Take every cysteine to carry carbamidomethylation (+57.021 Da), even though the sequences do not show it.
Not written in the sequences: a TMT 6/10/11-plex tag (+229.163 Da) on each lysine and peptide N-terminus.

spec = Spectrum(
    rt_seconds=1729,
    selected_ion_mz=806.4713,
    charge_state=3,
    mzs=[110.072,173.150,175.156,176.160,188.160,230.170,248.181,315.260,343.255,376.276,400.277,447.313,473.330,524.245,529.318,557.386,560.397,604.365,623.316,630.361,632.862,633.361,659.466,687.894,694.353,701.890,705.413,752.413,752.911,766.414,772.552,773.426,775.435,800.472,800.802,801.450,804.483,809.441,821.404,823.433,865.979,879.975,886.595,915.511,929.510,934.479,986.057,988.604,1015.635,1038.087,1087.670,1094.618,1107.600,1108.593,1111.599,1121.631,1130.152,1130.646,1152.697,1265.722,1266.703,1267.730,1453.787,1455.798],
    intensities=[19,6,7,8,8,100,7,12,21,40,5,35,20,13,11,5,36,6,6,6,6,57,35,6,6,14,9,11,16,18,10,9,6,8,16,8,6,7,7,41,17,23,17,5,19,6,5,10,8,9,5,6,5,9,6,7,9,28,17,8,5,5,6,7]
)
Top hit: LGETYKDHENIVIAK - near certain
Modified residues: only the fixed ones
Calculated monoisotopic mass: 2416.3934 Da
Error: -0.6 ppm
Bonds covered: 13 of 14
Source protein: Protein disulfide-isomerase (P4HB, P07237)
Location: 410-424
Species: Homo sapiens
Observed mass: 2416.392 Da
Marked peaks: 110.072 Imm-H | 230.170 tag ion | 315.260 a1 | 343.255 b1 | 376.276 y1 | 400.277 b2 | 447.313 y2 | 529.318 b3 | 560.397 y3 | 630.361 b4 | 633.361 b7²⁺ | 659.466 y4 | 701.890 b8²⁺ | 766.414 b9²⁺ | 772.552 y5 | 800.472 p-H2O³⁺ | 800.802 p-NH3³⁺ | 804.483 y10-NH3²⁺ | 823.433 b10²⁺ | 879.975 b11²⁺ | 886.595 y6 | 929.510 b12²⁺ | 986.057 b13²⁺ | 1015.635 y7 | 1038.087 y14²⁺ | 1152.697 y8 | 1265.722 b7 | 1267.730 y9

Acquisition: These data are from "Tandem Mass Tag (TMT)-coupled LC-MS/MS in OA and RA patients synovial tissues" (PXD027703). In terms of species, the sample is from Homo sapiens. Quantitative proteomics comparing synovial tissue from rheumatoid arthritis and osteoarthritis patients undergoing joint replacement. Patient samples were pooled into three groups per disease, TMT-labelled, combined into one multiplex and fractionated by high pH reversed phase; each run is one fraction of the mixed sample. Recorded for this sample: run type: fraction series; material: synovial tissue; mixed groups: rheumatoid arthritis pools and osteoarthritis pools; extract: high pH reversed-phase peptide fraction. Enzyme: trypsin. Note that the data were acquired on Q Exactive with HCD fragmentation.